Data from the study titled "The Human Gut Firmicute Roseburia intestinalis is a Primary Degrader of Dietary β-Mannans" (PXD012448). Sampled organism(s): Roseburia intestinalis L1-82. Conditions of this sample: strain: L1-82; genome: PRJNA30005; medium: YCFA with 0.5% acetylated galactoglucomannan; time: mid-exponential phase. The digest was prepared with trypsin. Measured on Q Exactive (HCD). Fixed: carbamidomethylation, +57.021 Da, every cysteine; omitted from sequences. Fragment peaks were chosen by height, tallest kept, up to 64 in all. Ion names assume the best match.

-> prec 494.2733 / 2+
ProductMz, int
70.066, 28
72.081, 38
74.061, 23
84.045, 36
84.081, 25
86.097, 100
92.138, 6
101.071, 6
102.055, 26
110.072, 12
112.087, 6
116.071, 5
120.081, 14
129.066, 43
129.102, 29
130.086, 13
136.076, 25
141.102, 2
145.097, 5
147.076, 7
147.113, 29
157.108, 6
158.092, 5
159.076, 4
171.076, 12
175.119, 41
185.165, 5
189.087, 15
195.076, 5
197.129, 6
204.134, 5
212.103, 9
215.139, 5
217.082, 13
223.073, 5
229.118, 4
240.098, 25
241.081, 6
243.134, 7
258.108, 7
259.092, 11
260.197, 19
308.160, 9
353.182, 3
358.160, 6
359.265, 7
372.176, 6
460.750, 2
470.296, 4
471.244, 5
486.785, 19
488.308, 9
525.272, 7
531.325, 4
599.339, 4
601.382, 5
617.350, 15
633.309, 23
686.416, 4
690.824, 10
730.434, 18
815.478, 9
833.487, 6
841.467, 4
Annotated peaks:
147.113 → y1
260.197 → y2
359.265 → y3
488.308 → y4
617.350 → y5
730.434 → y6
258.108 → b2
129.102 → y1-H2O
130.086 → y1-NH3
470.296 → y4-H2O
599.339 → y5-H2O
841.467 → y7-NH3
240.098 → b2-H2O
241.081 → b2-NH3
353.182 → b3-H2O
102.055 → a1
358.160 → internal EEV
372.176 → internal IEE
471.244 → internal IEEV
72.081 → imm V
84.045 → imm E-H2O
84.081 → imm K-NH3
86.097 → imm L/I
101.071 → imm Q
Peptide call: EQIEEVLK (very strong)
PTMs: none
Elemental formula: C43H74N10O16
Explained intensity: 50%
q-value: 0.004